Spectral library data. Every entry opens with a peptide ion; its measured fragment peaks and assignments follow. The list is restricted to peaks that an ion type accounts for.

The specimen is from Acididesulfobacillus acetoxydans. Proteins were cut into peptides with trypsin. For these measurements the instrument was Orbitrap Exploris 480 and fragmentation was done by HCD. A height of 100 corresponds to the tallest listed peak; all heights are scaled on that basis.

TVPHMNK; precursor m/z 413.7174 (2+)
110.072 | 7 = Imm-H
129.103 | 10 = y1-H2O+
147.114 | 4 = y1+
173.129 | 100 = a2+
201.125 | 15 = b2+
235.120 | 24 = internal PH
261.158 | 4 = y2+
265.133 | 6 = y4++
313.658 | 35 = y5++
366.162 | 7 = internal PHM
392.198 | 16 = y3+
404.708 | 4 = p-H2O++
480.204 | 6 = internal PHMN
529.257 | 17 = y4+
609.289 | 4 = y5-NH3+
626.310 | 60 = y5+
Est. probability: 0.99

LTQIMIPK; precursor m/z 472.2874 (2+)
101.072 | 41 = Imm-Q
129.103 | 33 = y1-H2O+
147.114 | 14 = y1+
187.145 | 45 = a2+
197.131 | 14 = b2-H2O+
215.140 | 31 = b2+
244.167 | 100 = y2+
343.201 | 14 = b3+
373.191 | 23 = internal QIM
474.238 | 14 = internal TQIM
488.293 | 17 = y4+
601.372 | 28 = y5+
683.381 | 54 = b6-NH3+
712.413 | 18 = y6-NH3+
729.430 | 47 = y6+
830.485 | 27 = y7+
Est. probability: 0.99

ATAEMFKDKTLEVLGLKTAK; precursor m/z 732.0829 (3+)
120.082 | 14 = Imm-F
129.103 | 97 = y1-H2O+
145.098 | 40 = a2+
147.114 | 26 = y1+
155.083 | 31 = b2-H2O+
173.093 | 51 = b2+
201.089 | 20 = internal AE
218.151 | 15 = y2+
226.120 | 51 = b3-H2O+
319.201 | 21 = y3+
373.174 | 38 = b4+
447.299 | 17 = y4+
617.401 | 100 = y6+
726.079 | 19 = p-H2O+++
726.403 | 35 = p-NH3+++
829.555 | 41 = y8+
846.013 | 24 = y15++
911.533 | 33 = y16++
912.032 | 41 = y16++ 13C
958.599 | 49 = y9+
976.056 | 18 = y17++
976.554 | 28 = y17++ 13C
1011.573 | 33 = y18++
1012.075 | 46 = y18++ 13C
1071.688 | 14 = y10+
Est. probability: 0.99

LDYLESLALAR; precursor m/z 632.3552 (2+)
136.076 | 77 = Imm-Y
175.120 | 28 = y1+
201.125 | 16 = a2+
229.120 | 29 = b2+
392.185 | 26 = b3+
630.395 | 38 = y6+
741.419 | 17 = y7-H2O+
759.442 | 100 = y7+
872.523 | 39 = y8+
1035.594 | 23 = y9+
1150.615 | 17 = y10+
Est. probability: 0.99